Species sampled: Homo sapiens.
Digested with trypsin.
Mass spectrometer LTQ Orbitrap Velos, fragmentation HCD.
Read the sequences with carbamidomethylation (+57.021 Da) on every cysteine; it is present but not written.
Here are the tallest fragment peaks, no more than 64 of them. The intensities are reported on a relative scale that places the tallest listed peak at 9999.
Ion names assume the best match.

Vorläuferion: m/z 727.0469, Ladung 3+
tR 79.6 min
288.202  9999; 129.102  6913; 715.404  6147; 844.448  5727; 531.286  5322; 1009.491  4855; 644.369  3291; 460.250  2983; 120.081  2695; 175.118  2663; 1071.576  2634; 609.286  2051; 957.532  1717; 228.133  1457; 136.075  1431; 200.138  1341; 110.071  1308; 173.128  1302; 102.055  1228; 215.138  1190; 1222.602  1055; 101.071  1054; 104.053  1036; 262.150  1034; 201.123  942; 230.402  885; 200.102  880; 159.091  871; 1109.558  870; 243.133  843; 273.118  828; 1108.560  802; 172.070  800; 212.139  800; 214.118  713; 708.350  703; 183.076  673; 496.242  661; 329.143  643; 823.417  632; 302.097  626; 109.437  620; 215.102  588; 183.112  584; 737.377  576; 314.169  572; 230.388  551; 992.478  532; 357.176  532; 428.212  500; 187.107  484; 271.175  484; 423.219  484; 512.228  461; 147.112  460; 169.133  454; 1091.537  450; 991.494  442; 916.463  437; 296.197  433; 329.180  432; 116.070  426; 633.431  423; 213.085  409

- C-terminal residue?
  Arginine, i.e. R.

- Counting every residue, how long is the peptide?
  Peptide length = 21 residues.

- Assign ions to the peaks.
  288.202 = y2; 715.404 = y7; 844.448 = y8; 531.286 = y5; 1009.491 = b10; 644.369 = y6; 460.250 = y4; 175.118 = y1; 1071.576 = y10; 609.286 = int PPLDAD; 957.532 = y9; 228.133 = int NL; 200.138 = int NL-CO; 102.055 = imm. E; 215.138 = int LE-CO; 1222.602 = b12; 1109.558 = b11 M+1; 243.133 = int LE; 273.118 = b3; 1108.560 = b11; 172.070 = b2; 214.118 = int VN; 496.242 = b10-H2O(2+); 329.143 = int DVN; 302.097 = int DAD; 215.102 = int DV; 314.169 = int LEA; 357.176 = int NLE; 428.212 = int NLEA; 187.107 = int DV-CO; 271.175 = y2-NH3; 423.219 = int PPLD; 1091.537 = b11-NH3

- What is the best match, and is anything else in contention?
  NGTKPPLDADVNLEAIAGDLR
Chance of being right: 0.99

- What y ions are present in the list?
  y1, y2, y4, y5, y6, y7, y8, y9 and y10.

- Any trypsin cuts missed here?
  None.

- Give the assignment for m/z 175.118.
  m/z 175.118 is due to y1, that is, the last residue (R), charge 1+.

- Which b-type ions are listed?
  b2, b3, b10, b11 and b12.